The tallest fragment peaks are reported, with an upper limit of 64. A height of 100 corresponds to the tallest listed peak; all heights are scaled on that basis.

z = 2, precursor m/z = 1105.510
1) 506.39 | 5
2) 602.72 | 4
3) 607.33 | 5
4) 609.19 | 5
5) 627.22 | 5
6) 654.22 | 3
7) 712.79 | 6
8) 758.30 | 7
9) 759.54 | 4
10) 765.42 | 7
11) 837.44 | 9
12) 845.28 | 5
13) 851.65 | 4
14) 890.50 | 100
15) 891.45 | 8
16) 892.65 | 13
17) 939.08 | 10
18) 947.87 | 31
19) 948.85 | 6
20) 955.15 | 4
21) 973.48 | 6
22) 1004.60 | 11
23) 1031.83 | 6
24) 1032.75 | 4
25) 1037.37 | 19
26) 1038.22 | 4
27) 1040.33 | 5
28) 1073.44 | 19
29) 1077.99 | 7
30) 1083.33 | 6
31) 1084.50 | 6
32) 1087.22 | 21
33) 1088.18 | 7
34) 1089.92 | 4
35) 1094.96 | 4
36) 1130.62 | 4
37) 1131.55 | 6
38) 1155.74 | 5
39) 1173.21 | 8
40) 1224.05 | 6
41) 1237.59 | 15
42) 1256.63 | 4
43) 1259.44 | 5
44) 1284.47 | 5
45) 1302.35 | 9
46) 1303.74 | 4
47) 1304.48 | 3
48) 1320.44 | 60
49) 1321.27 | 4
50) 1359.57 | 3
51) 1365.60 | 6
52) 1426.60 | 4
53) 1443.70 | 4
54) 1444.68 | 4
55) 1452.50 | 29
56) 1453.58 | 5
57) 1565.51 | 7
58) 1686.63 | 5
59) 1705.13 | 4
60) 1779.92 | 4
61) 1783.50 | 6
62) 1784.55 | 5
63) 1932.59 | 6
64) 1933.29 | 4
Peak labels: {"y5": 607.33, "y7": 890.50, "y8": 1037.37, "y10": 1237.59, "y11": 1365.60, "y12": 1452.50, "y13": 1565.51, "y16 2+": 947.87, "y17 2+": 1004.60, "b7": 758.30, "b8": 845.28, "b9": 973.48, "b12": 1320.44, "b17": 1932.59, "y16-H2O 2+": 939.08, "b6-H2O": 627.22, "b10-H2O": 1084.50, "b12-H2O": 1302.35, "b15-H2O": 1686.63, "y7 isotope": 891.45, "y8 isotope": 1038.22, "b12 isotope": 1321.27, "y12 isotope": 1453.58}
Best hit: SDLPTMLSQEAM[Oxidation]PWTDIMK, 0.99
Formula: C95H152N22O32S3; Intensity explained: 60%; Neutral mass: 2209.005 Da; Order not shown by the fragments: S1-D2, P4-M6, E10-A11, P13-W14, T15-I17, M18-K19

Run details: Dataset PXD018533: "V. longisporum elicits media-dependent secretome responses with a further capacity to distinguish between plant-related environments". The sample was taken from Verticillium longisporum. The sample: strain: Vl43; material: culture supernatant (exoproteome); medium: simulated xylem medium; time: 4 days in test medium after 4 days pre-culture. enzyme=trypsin. Acquisition details: instrument LTQ Orbitrap Velos, fragmentation CID. Fragments were measured at unit resolution, so match them within 0.5 m/z.